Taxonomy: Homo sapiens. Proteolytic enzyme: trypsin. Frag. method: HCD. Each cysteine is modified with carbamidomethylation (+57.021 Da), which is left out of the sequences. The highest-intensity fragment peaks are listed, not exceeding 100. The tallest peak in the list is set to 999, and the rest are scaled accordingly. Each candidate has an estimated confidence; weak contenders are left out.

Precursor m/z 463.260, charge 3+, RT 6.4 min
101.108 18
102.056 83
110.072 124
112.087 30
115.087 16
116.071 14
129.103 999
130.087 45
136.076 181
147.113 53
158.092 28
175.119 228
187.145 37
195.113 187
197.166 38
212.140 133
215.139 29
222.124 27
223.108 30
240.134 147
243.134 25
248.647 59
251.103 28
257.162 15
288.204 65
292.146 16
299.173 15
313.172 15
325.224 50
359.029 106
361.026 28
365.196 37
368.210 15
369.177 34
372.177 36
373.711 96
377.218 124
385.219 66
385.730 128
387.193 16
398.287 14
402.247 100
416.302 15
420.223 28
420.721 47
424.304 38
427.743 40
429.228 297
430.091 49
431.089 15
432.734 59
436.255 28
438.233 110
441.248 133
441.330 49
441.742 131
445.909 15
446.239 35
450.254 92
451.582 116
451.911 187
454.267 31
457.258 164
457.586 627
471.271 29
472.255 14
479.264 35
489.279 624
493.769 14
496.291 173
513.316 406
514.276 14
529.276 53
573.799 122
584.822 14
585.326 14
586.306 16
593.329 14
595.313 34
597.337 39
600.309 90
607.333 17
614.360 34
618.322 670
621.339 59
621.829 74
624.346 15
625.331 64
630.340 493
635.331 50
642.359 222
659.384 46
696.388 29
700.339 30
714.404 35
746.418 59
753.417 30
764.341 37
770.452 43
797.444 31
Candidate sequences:
* KLRDEKESNLR | 0.99
Monoisotopic mass: 1386.7579 Da | Intensity explained: 62% | Cleavages seen: 10 of 10 | Observed mass: 1386.758 Da | Residues the ladder does not order: none
Labelled peaks: 101.108 (a1+); 102.056 (immonium E); 112.087 (immonium R-NH3); 158.092 (y1-NH3+); 175.119 (y1+); 248.647 (b4-NH3++); 257.162 (b4++); 288.204 (y2+); 313.172 (b5-NH3++); 365.196 (y6-NH3++); 373.711 (y6++); 377.218 (b6-NH3++); 385.219 (y3-NH3+); 385.730 (b6++); 398.287 (b3+); 402.247 (y3+); 429.228 (y7-H2O++); 438.233 (y7++); 441.248 (b7-H2O++); 441.742 (b7-NH3++); 450.254 (b7++); 457.258 (parent-H2O+++); 457.586 (parent-NH3+++); 471.271 (y4-H2O+); 472.255 (y4-NH3+); 489.279 (y4+); 493.769 (b8++); 496.291 (b4-NH3+); 513.316 (b4+); 529.276 (int(RDEK)); 573.799 (y9++); 600.309 (y5-H2O+); 607.333 (b10++); 614.360 (a5+); 618.322 (y5+); 621.339 (y10-H2O++); 621.829 (y10-NH3++); 624.346 (b5-H2O+); 625.331 (b5-NH3+); 630.340 (y10++); 642.359 (b5+); 746.418 (y6+); 770.452 (b6+)